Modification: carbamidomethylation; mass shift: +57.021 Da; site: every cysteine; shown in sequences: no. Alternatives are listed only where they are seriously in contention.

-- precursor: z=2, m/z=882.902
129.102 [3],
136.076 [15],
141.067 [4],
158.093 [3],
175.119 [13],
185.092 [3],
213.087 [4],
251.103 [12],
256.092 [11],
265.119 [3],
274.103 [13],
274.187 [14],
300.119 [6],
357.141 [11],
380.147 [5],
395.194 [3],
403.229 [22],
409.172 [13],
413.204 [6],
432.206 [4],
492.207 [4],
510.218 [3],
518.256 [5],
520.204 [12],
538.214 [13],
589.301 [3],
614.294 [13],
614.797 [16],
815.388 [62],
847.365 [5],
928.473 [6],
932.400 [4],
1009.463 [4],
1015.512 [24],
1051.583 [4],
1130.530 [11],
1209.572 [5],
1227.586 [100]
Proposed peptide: GTDYTPDSIPEADEVR
Match confidence: very high
Calculated monoisotopic mass: 1763.7850 Da
Explained intensity: 86%
Bond coverage: 10 of 15
Species: Myxococcus xanthus
Observed mass: 1763.789 Da
Order not shown by the fragments: G1-D3, Y4-T5, P10-A12
Annotation: 136.08 Imm-Y | 141.07 b2-H2O | 158.09 y1-NH3 | 175.12 y1 | 185.09 internal PD-CO | 213.09 internal PD | 256.09 b3-H2O | 265.12 internal YT | 274.10 b3 | 274.19 y2 | 300.12 internal PDS | 380.15 internal TDY | 403.23 y3 | 413.20 internal PDSI | 510.22 a5 | 518.26 y4 | 520.20 b5-H2O | 538.21 b5 | 614.29 y11++ | 614.80 y11++ M+1 | 815.39 y7 | 928.47 y8 | 932.40 b9-H2O | 1015.51 y9 | 1130.53 y10 | 1209.57 y11-H2O | 1227.59 y11

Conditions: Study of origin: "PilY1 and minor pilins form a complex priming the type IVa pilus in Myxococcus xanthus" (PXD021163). Sample source (organism): Myxococcus xanthus DK 1622. Sample conditions: strain: DK1622 derivative. Digestion of the proteins employed trypsin. MS instrument: Q Exactive.